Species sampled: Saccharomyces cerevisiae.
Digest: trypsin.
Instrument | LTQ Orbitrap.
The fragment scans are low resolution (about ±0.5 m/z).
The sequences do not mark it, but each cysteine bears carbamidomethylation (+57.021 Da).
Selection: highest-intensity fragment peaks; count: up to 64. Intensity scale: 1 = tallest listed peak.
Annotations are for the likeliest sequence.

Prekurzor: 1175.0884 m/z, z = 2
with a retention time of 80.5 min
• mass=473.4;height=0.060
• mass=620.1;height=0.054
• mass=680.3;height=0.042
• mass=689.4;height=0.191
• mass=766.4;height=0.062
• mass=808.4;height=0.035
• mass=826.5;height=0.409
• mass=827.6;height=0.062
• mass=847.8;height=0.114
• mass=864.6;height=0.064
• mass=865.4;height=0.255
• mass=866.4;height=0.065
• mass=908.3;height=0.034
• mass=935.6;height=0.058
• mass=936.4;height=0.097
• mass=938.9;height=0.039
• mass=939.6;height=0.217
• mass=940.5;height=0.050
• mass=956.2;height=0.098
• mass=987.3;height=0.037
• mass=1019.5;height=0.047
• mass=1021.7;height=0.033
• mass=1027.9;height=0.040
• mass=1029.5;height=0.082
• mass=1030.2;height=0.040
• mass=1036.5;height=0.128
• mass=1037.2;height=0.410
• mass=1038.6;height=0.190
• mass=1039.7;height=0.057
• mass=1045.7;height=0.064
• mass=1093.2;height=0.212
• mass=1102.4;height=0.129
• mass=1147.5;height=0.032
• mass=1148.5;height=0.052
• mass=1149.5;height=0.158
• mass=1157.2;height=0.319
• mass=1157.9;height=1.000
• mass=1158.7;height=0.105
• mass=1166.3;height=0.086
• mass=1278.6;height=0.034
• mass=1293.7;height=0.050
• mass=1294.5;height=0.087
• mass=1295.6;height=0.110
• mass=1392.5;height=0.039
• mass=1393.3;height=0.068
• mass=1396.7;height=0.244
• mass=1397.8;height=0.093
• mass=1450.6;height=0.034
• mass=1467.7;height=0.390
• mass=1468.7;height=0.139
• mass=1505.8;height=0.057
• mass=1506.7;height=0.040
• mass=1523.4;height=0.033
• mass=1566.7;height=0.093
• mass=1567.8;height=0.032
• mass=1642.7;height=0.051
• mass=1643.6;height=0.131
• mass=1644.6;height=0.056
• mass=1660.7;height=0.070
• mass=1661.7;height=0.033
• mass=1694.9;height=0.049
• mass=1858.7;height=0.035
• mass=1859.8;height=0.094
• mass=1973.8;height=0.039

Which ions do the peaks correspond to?
473.4 -> y4, 689.4 -> y6, 766.4 -> b6-17, 808.4 -> y7-18, 826.5 -> y7, 827.6 -> y7+i, 847.8 -> y15^2, 865.4 -> b7-17, 866.4 -> b7-17+i, 935.6 -> b8-18, 936.4 -> b8-17, 939.6 -> y8, 940.5 -> y8+i, 956.2 -> y17^2, 1021.7 -> y9-17, 1029.5 -> y18^2, 1036.5 -> b9-18, 1038.6 -> y9, 1039.7 -> y9+i, 1149.5 -> y10-18, 1166.3 -> parent-18^2, 1278.6 -> y11-17, 1293.7 -> b11-18, 1294.5 -> b11-17, 1295.6 -> y11, 1392.5 -> b12-18, 1396.7 -> y12, 1397.8 -> y12+i, 1450.6 -> y13-17, 1467.7 -> y13, 1468.7 -> y13+i, 1505.8 -> b13-18, 1566.7 -> y14, 1567.8 -> y14+i, 1642.7 -> b14-18, 1643.6 -> b14-17, 1644.6 -> b14-17+i, 1660.7 -> b14, 1661.7 -> b14+i, 1694.9 -> y15, 1858.7 -> b16-18, 1859.8 -> b16-17, 1973.8 -> b17-17

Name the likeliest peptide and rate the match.
QYFSEQVATQEVIHSENVIK
Conf.: confident